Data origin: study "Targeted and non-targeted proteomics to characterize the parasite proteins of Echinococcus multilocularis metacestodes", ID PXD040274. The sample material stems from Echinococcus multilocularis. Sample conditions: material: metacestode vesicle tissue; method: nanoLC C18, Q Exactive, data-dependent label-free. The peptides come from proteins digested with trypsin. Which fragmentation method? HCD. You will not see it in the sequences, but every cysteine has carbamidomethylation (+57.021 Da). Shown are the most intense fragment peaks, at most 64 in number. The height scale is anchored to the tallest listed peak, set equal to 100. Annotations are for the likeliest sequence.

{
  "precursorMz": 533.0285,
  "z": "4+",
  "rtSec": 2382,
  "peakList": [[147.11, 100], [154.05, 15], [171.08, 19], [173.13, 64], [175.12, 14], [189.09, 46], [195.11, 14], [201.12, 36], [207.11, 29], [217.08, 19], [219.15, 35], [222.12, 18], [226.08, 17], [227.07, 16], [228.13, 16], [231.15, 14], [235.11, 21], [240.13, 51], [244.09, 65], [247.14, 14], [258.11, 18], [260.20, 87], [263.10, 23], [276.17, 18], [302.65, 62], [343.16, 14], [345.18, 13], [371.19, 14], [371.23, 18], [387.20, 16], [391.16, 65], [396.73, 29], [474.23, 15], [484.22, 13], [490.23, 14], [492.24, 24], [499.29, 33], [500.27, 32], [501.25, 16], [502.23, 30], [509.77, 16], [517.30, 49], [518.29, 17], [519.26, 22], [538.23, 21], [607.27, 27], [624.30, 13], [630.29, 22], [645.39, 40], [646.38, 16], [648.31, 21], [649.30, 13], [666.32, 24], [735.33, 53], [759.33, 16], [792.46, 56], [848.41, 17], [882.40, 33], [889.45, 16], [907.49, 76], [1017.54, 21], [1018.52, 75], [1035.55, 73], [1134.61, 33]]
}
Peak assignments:
m/z 147.11: y1 +K
m/z 260.20: y2 +L
m/z 517.30: y4 +QE
m/z 645.39: y5 +K
m/z 792.46: y6 +F
m/z 396.73: y6²⁺
m/z 907.49: y7 +D
m/z 1035.55: y8 +Q
m/z 1134.61: y9 +V
m/z 201.12: b2 +LS
m/z 848.41: b7
m/z 371.23: y3-H2O
m/z 499.29: y4-H2O
m/z 500.27: y4-NH3
m/z 1017.54: y8-H2O
m/z 1018.52: y8-NH3
m/z 509.77: y8-NH3²⁺
m/z 173.13: a2
m/z 189.09: int(SE-CO)
m/z 217.08: int(SE)
m/z 219.15: int(FV-CO)
m/z 228.13: int(VQ)
m/z 235.11: int(FD-CO)
m/z 244.09: int(DQ)
m/z 247.14: int(FV)
m/z 258.11: int(QE)
m/z 263.10: int(FD)
m/z 276.17: int(KF)
m/z 343.16: int(VQD)
m/z 345.18: int(SEK)
m/z 371.19: int(QEL)
m/z 490.23: int(DQFV)
m/z 492.24: int(SEKF)
m/z 519.26: int(KFDQ)
m/z 538.23: int(FDQF)
First choice: LSEKFDQFVQDFKQELK
Est. probability: 99%
Close rivals: none close
Explained intensity: 64% | Bonds covered: 10 of 16 | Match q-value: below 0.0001 | From protein: Protein TFG (A0A068Y6Q3) | Organism: Echinococcus multilocularis | Measured neutral mass: 2128.085 Da